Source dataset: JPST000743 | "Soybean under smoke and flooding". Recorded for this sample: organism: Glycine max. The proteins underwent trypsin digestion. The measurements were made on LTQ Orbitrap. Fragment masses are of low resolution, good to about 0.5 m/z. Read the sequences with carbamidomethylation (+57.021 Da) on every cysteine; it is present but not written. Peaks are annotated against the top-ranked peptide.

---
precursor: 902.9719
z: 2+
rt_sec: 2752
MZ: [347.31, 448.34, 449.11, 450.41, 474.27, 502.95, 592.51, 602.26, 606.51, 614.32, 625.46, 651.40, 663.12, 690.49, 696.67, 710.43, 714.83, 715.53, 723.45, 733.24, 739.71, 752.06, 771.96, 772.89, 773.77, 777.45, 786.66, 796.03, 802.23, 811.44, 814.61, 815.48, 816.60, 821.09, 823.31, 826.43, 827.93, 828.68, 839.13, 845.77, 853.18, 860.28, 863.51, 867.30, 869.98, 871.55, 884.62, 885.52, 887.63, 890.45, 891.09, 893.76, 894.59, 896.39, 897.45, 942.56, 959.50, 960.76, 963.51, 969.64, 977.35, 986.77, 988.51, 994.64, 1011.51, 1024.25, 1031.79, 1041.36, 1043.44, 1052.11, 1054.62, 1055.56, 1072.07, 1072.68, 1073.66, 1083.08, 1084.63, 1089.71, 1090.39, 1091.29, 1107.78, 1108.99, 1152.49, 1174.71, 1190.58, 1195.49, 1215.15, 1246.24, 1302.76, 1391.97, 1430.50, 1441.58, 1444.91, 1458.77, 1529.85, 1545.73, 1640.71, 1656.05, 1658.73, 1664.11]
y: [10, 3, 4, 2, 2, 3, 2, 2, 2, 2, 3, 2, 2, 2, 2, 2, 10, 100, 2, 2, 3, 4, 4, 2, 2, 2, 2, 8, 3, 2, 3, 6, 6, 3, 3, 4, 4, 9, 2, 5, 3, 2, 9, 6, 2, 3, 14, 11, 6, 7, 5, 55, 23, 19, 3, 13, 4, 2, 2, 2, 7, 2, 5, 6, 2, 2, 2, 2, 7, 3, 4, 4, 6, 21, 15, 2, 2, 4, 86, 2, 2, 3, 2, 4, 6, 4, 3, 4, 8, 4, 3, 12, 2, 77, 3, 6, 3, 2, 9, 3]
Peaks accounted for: 347.31 y3 +SIK, 715.53 y7, 828.68 y8 +I, 942.56 y9 +N, 1174.71 y11 +TM, 796.03 y15^2, 863.51 b8, 1090.39 b10 +NI, 1302.76 b12 +PD, 1458.77 b14 +GV, 1545.73 b15 +S, 1658.73 b16 +I, 959.50 b9-18, 1072.68 b10-18, 1441.58 b14-17, 893.76 parent-18^2, 1091.29 b10+i
Best candidate: TILSSETMNIPDGVSIK (high)
Explained intensity: 56%
Cleavages seen: 9 of 16
Precursor neutral mass: 1803.929 Da
Order not shown by the fragments: T1-I2, L3-E6, T7-M8, P11-D12, G13-V14